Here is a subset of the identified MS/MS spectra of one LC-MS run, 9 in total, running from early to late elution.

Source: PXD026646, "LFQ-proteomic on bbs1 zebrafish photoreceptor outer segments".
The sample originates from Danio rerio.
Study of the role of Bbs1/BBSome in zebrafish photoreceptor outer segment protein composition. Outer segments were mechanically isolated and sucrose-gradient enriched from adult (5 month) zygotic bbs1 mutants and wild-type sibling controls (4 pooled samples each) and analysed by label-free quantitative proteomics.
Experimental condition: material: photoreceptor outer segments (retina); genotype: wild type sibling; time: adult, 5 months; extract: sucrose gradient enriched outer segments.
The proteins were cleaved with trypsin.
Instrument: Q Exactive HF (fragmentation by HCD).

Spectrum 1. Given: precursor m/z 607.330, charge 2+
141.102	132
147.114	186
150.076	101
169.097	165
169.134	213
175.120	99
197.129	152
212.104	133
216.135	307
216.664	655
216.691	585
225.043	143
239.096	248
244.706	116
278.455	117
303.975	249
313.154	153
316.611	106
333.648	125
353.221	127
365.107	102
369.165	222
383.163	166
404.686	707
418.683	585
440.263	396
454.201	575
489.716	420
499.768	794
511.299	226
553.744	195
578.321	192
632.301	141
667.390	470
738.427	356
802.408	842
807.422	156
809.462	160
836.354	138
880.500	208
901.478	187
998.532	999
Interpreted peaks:
175.120 → y1
216.135 → b2
499.768 → y10^2
632.301 → y6
802.408 → y8
901.478 → y9
998.532 → y10
ID: SKPVGIDAEAAR
Confidence: 0.90
Mods: none
Formula: C51H88N16O18
Intensity explained: 27%
Residues whose order the peaks leave open: S1-K2, G5-I6, D7-A11

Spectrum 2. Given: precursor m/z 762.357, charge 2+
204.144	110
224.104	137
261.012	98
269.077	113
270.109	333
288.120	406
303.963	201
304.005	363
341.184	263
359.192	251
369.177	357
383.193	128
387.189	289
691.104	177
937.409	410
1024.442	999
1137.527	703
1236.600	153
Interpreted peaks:
270.109 → b3-H2O
288.120 → b3
359.192 → a4
369.177 → b4-H2O
387.189 → b4
937.409 → y8
1024.442 → y9
1137.527 → y10
1236.600 → y11
ID: ESAVLSSTETEQDK
Confidence: 0.90
Mods: none
Formula: C61H102N16O29
Intensity explained: 71%
Residues whose order the peaks leave open: E1-A3, S7-K14

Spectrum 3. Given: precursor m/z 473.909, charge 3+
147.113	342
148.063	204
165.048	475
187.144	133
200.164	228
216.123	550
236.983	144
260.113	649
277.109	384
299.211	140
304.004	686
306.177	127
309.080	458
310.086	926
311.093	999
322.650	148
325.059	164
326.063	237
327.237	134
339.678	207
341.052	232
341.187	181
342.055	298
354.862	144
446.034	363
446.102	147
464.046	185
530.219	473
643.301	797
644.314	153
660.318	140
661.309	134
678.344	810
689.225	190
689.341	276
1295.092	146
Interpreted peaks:
147.113 → y1
339.678 → y6^2
530.219 → b4
643.301 → b5
661.309 → y6-NH3
678.344 → y6
ID: EREDIVPFTGEK
Confidence: 0.90
Mods: none
Formula: C62H98N16O22
Intensity explained: 23%
Residues whose order the peaks leave open: E1-D4, P7-E11

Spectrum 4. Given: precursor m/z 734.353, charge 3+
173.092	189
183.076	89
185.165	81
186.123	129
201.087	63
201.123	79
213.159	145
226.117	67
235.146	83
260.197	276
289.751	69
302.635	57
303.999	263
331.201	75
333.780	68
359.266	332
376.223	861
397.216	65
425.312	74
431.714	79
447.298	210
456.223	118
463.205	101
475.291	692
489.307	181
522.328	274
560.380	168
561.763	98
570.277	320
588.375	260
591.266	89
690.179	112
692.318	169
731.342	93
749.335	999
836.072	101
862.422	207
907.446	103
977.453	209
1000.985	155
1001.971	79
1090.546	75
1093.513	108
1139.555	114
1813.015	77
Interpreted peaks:
173.092 → a2
183.076 → b2-H2O
201.087 → b2
431.714 → y7^2
463.205 → y3
591.266 → y4
692.318 → y5
731.342 → b7-H2O
749.335 → y6
862.422 → y7
977.453 → y8
1000.985 → y17^2
1093.513 → b10-H2O
ID: EAPNTVHAYQLDIGTQQC[+57.0215]R
Confidence: 0.90
Mods: carbamidomethylation on C18
Formula: C92H145N29O32S
Intensity explained: 31%
Residues whose order the peaks leave open: E1-A2, P3-L11, Q17-R19

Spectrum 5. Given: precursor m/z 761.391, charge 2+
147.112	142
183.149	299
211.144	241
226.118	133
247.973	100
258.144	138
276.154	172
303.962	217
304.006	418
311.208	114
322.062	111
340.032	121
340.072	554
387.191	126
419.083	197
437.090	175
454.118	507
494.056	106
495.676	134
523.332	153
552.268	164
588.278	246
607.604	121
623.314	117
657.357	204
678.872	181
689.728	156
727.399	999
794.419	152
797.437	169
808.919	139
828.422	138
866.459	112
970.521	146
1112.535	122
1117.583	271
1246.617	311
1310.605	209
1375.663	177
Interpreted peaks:
147.112 → y1
258.144 → y2-H2O
276.154 → y2
387.191 → y3-H2O
552.268 → y4
623.314 → y5
970.521 → b9
1117.583 → b10
1246.617 → b11
1375.663 → b12
ID: VRC[+57.0215]EVIAAAFEEK
Confidence: 0.90
Mods: carbamidomethylation on C3
Formula: C66H108N18O21S
Intensity explained: 21%
Residues whose order the peaks leave open: V1-A8

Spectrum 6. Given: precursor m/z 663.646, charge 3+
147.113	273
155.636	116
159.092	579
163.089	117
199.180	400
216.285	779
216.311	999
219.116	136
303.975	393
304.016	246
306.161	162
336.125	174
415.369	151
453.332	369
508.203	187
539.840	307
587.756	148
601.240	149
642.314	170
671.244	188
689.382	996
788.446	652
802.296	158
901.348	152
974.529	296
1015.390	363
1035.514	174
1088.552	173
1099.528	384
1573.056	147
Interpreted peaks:
147.113 → y1
159.092 → immonium W
336.125 → b5^2
508.203 → b8^2
601.240 → b9^2
642.314 → precursor-CH4SO^3
671.244 → b5
689.382 → y6
788.446 → y7
802.296 → b6
901.348 → b7
974.529 → y8
1015.390 → b8
1088.552 → y9
ID: M[+15.9949]EQEHMVNWVEQSVVK
Confidence: 0.90
Mods: oxidation on M1
Formula: C85H133N23O28S2
Intensity explained: 47%
Residues whose order the peaks leave open: M1-H5, E11-V15

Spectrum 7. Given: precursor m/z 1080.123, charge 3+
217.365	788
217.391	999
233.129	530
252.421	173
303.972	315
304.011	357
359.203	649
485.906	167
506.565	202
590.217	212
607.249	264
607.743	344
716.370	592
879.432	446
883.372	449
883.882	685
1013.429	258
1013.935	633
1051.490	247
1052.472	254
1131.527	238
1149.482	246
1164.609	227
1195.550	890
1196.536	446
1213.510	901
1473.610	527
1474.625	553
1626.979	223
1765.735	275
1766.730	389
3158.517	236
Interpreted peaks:
359.203 → y3
607.249 → b9^2
716.370 → y6
879.432 → y7
883.372 → y16^2
1013.429 → y18^2
1051.490 → y9
1195.550 → y11
1213.510 → b9
1473.610 → b11
1474.625 → b11 iso1
1765.735 → y16
1766.730 → y16 iso1
ID: YNM[+15.9949]RPEDYQPYPDDGWGSGDYPM[+15.9949]LPSR
Confidence: 0.90
Mods: oxidation on M3 and oxidation on M23
Formula: C142H196N36O48S2
Intensity explained: 47%
Residues whose order the peaks leave open: Y1-Q9, P10-Y11, P12-W16, G17-S18, G19-D20, P22-L24, P25-R27

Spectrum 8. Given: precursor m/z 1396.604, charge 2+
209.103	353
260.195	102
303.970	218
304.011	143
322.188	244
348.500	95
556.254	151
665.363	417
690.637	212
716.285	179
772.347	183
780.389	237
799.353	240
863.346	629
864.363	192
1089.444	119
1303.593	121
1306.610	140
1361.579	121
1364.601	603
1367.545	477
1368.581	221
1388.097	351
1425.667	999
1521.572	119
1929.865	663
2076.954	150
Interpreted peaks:
209.103 → b2
260.195 → y2
322.188 → b3
556.254 → b5
665.363 → y6
716.285 → b6
780.389 → y7
799.353 → b7-CH4SO
863.346 → b7
1089.444 → b9
1364.601 → precursor-CH4SO^2
1367.545 → b11
1388.097 → precursor-NH3^2
1425.667 → y13
1929.865 → y17
ID: AHLSM[+15.9949]C[+57.0215]FPEYDGPNTFEDAGNYIK
Confidence: 0.90
Mods: oxidation on M5 and carbamidomethylation on C6
Formula: C123H174N30O41S2
Intensity explained: 75%
Residues whose order the peaks leave open: A1-H2, S4-M5, P8-E9, Y10-D11, G12-E17, A19-Y22, I23-K24

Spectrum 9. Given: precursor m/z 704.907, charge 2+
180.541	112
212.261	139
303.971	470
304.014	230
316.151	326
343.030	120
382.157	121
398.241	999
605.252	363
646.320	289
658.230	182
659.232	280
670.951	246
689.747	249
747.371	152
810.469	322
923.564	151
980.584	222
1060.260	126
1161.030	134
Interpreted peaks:
316.151 → b3
398.241 → y4
810.469 → y8
923.564 → y9
980.584 → y10
ID: LSDLGLAVELPPGK
Confidence: 0.90
Mods: none
Formula: C64H109N15O20
Intensity explained: 39%
Residues whose order the peaks leave open: L1-D3, A7-L10, P11-K14